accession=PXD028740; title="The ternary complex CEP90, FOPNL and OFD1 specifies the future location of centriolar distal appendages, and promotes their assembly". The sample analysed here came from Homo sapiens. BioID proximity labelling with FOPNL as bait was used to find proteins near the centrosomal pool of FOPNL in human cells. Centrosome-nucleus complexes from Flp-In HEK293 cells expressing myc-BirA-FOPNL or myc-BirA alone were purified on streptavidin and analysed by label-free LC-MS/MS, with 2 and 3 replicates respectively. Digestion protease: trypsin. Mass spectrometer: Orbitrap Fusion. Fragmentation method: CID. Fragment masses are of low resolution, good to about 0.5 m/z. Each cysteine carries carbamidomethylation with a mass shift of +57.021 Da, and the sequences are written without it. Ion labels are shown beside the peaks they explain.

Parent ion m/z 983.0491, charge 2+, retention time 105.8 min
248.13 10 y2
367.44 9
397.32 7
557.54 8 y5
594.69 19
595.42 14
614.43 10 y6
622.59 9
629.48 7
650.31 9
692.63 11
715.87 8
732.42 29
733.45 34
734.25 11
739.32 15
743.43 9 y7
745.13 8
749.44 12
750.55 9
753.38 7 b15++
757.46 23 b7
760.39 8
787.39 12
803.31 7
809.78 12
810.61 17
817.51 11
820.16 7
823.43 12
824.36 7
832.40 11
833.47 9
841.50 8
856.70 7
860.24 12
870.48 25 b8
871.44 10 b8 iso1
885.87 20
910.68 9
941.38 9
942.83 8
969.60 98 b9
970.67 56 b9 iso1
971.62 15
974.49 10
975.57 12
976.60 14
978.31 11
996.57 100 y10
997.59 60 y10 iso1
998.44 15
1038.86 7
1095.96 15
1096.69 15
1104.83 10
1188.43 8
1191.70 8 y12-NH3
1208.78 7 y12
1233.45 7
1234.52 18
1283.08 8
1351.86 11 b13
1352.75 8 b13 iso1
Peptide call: LKEGDTIIVPGVEGPIVTQ
Confidence: 99%
Mods: none; Calculated mass: 1964.0830 Da; Matched intensity: 44%; Cleavages seen: 8 of 18; Source protein: Eukaryotic translation initiation factor 5B (EIF5B, O60841); Location: 882-900; Species: Homo sapiens; Neutral mass: 1964.084 Da; Termini: one end was not made by the enzyme; Stretches of unproven order: L1-I7, P10-V12, I16-V17, T18-Q19